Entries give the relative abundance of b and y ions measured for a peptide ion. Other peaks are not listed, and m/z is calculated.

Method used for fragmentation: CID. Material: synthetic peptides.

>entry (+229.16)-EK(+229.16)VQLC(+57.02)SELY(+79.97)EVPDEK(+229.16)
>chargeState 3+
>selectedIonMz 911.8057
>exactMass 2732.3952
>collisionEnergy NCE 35
         mz intensity %         Ion
    359.213           2          b1
    376.276          10          y1
    408.737           1        y5²⁺
    472.302           5        b4²⁺
    505.318          16          y2
    528.845           2        b5²⁺
    594.773           2        y7²⁺
    608.860          10        b6²⁺
    620.345           4          y3
    651.315           2        y8²⁺
    652.376           4        b7²⁺
    715.836           3        y9²⁺
    716.471          19          b2
    717.398         100          y4
    759.352           3       y10²⁺
    773.439          24        b9²⁺
    815.539           4          b3
    816.466          12          y5
    839.368           3       y11²⁺
    894.954          23       b10²⁺
    895.910          15       y12²⁺
    943.598           4          b4
    945.509          12          y6
    959.939          73       y13²⁺
   1009.473          98       y14²⁺
   1056.682           4          b5
   1057.536           3       b13²⁺
   1115.049           9       b14²⁺
   1179.571           2       b15²⁺
   1188.102           4       y15²⁺
   1188.539           7          y7
   1216.712           1          b6
   1301.623           4          y8
   1303.744           1          b7
   1432.787           3          b8
   1517.697           1         y10

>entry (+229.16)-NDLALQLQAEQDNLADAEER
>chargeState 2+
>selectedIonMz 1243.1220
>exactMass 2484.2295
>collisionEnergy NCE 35
         mz intensity %         Ion
    433.204           2          y3
    459.240          48          b2
    504.241          60          y4
    572.324          27          b3
    619.268          10          y5
    643.361          50          b4
    645.284           1       y11²⁺
    690.305          12          y6
    744.832           2       y13²⁺
    756.445          40          b5
    801.374           1       y14²⁺
    803.389           8          y7
    884.504          70          b6
    917.432         100          y8
    957.464          10       y17²⁺
    997.588          45          b7
   1014.006           2       y18²⁺
   1032.459          16          y9
   1071.519          33       y19²⁺
   1125.646          44          b8
   1160.518          26         y10
   1196.684          29          b9
   1289.560          20         y11
   1325.726          31         b10
   1360.598          43         y12
   1453.785          13         b11
   1488.656          19         y13
   1568.812          66         b12
   1601.740          36         y14
   1682.855           7         b13
   1729.799          21         y15
   1795.939           8         b14
   1842.883          20         y16
   1866.976           8         b15
   1913.920          15         y17
   1982.003          40         b16

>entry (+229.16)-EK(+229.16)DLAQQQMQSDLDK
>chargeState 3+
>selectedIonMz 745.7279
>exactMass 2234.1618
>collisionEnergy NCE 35
         mz intensity %         Ion
    262.140           6          y2
    359.213           7          b1
    375.224          12          y3
    416.252          56        b3²⁺
    472.794          15        b4²⁺
    490.251           7          y4
    508.313          14        b5²⁺
    546.753           4        y9²⁺
    572.342          31        b6²⁺
    577.283          13          y5
    610.782           2       y10²⁺
    636.372          40        b7²⁺
    646.301           2       y11²⁺
    700.401          69        b8²⁺
    702.843          13       y12²⁺
    705.341          13          y6
    716.471           8          b2
    760.357           4       y13²⁺
    765.921          28        b9²⁺
    829.950          35       b10²⁺
    831.498          19          b3
    836.382          11          y7
    873.466           8       b11²⁺
    930.980         100       b12²⁺
    938.985           4       y14²⁺
    944.582           5          b4
    964.440           5          y8
    987.522          23       b13²⁺
   1015.619           8          b5
   1045.035          57       b14²⁺
   1092.499           3          y9
   1143.677           7          b6
   1220.558           3         y10
   1271.736           4          b7
   1291.595           2         y11
   1399.795           2          b8
   1404.679           9         y12

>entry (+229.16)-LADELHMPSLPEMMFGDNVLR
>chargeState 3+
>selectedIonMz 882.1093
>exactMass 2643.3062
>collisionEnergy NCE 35
         mz intensity %         Ion
    343.254           5          b1
    410.719           1        y7²⁺
    414.291           2          b2
    454.756          75        b6²⁺
    501.314          11          y4
    520.276          47        b7²⁺
    529.318          24          b3
    541.760           2        y9²⁺
    568.802           8        b8²⁺
    612.318          19        b9²⁺
    616.341           3          y5
    654.807          18       y11²⁺
    658.361          32          b4
    668.860          28       b10²⁺
    673.363          12          y6
    711.349           3       y12²⁺
    717.387           3       b11²⁺
    754.865           5       y13²⁺
    771.445          66          b5
    781.908          13       b12²⁺
    803.392          48       y14²⁺
    820.431          20          y7
    847.428          16       b13²⁺
    868.912           8       y15²⁺
    908.504          27          b6
    912.948          13       b14²⁺
    937.442           5       y16²⁺
    951.472          13          y8
    986.483           7       b15²⁺
    993.984          19       y17²⁺
   1014.993           4       b16²⁺
   1039.544          48          b7
   1058.505           8       y18²⁺
   1072.507          17       b17²⁺
   1082.512          13          y9
   1116.018           2       y19²⁺
   1129.528           3       b18²⁺
   1179.062           4       b19²⁺
   1211.555           6         y10
   1223.629           1          b9
   1235.604           8       b20²⁺
   1308.608         100         y11
   1336.713           7         b10
   1421.692           6         y12
   1508.724           3         y13
   1605.776          57         y14
   1736.817           5         y15

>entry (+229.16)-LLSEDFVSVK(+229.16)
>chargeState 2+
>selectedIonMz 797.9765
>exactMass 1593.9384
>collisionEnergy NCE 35
         mz intensity %         Ion
    343.254          46          b1
    376.276          62          y1
    456.338          39          b2
    475.344          20          y2
    543.370          18          b3
    562.376          73          y3
    626.853           1        y9²⁺
    661.445          32          y4
    672.413          47          b4
    787.440         100          b5
    808.513          96          y5
    923.540          49          y6
    934.508          41          b6
   1033.577          45          b7
   1052.583          17          y7
   1120.609          20          b8
   1139.615          62          y8
   1219.677          11          b9
   1252.699          49          y9

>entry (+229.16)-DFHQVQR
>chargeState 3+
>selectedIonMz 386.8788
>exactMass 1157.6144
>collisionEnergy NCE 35
         mz intensity %         Ion
    175.119          10          y1
    265.656           4        y4²⁺
    303.178          12          y2
    315.166          34        b3²⁺
    334.185          14        y5²⁺
    345.197         100          b1
    379.195          21        b4²⁺
    402.246          39          y3
    407.720          77        y6²⁺
    428.729           5        b5²⁺
    492.266          35          b2
    530.305          62          y4
    629.324          24          b3

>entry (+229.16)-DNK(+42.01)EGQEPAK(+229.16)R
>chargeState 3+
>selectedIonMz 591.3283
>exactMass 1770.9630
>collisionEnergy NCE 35
         mz intensity %         Ion
    175.119           5          y1
    315.176           6        b3²⁺
    345.197          21          b1
    350.737          89        y4²⁺
    379.698           3        b4²⁺
    408.208           3        b5²⁺
    415.258           5        y5²⁺
    459.240           8          b2
    472.238           4        b6²⁺
    479.288           3        y6²⁺
    507.798         100        y7²⁺
    532.377           1          y2
    536.759           6        b7²⁺
    572.320           8        y8²⁺
    585.285          43        b8²⁺
    603.414           1          y3
    629.346          17          b3
    657.372           8        y9²⁺
    700.467          13          y4
    714.394          60       y10²⁺
    758.388          47          b4
    799.433          32       b10²⁺
    815.410           8          b5
    829.509           3          y5
    943.468           9          b6
   1014.589           3          y7
   1072.511          32          b7